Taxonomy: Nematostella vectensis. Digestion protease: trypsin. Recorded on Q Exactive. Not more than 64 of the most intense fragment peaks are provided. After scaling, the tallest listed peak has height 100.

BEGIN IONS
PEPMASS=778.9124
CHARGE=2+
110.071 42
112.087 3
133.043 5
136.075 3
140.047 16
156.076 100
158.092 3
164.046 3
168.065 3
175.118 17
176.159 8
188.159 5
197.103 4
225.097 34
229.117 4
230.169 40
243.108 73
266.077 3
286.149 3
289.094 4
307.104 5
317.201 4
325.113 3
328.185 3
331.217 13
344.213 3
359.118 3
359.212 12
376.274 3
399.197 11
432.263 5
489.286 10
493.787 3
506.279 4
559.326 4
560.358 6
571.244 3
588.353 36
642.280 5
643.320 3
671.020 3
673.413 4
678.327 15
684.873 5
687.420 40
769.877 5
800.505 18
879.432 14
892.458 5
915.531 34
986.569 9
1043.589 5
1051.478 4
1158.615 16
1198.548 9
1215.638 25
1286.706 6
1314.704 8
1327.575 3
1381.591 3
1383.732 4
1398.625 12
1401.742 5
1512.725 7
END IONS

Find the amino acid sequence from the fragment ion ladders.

The precursor has m/z 778.9124 and charge 2+, which gives a neutral mass of 1555.810 Da.

Take water plus a proton (19.018) as the start and read the y series from the C-terminus:
y1 156.076: +137.058 = H
y2 243.108: +87.032 = S
y ion 399.197: +156.089 = a gap, perhaps R, or G + V
y ion 571.244: +172.047 = a gap, perhaps D + G
y ion 642.280: +71.036 = A
From the final y ion to the full peptide (MH+): 914.54 = a gap that this step does not resolve

The b series is read from the N-terminus and starts from a proton (1.007):
b1 331.217: +330.210 = T with the terminal +229.16
b2 432.263: +101.046 = T
b3 489.286: +57.023 = G
b4 588.353: +99.067 = V
b5 687.420: +99.067 = V
b6 800.505: +113.085 = L/I
b7 915.531: +115.026 = D
b8 986.569: +71.038 = A
b9 1043.589: +57.020 = G
b10 1158.615: +115.026 = D
b11 1215.638: +57.023 = G
b12 1314.704: +99.066 = V
b13 1401.742: +87.038 = S
The whole peptide (MH+ - H2O) lies 137.06 above the last b ion, matching H

[TMT6plex]-TTGVVLDAGDGVSH, calculated mass 1555.804 Da, is the peptide that was matched. The masses do not tell L from I, so that choice is not read from the ladders.

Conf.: 99%
What each peak is: 110.071 (immonium H), 156.076 (y1), 225.097 (y2-H2O), 229.117 (internal LD), 230.169 (whole tag), 243.108 (y2), 328.185 (internal VLD), 331.217 (b1), 359.118 (internal DAGD), 399.197 (y4), 432.263 (b2), 489.286 (b3), 560.358 (a4), 571.244 (y6), 588.353 (b4), 642.280 (y7), 687.420 (b5), 800.505 (b6), 915.531 (b7), 986.569 (b8), 1043.589 (b9), 1158.615 (b10), 1215.638 (b11), 1286.706 (a12), 1314.704 (b12), 1383.732 (b13-H2O), 1401.742 (b13)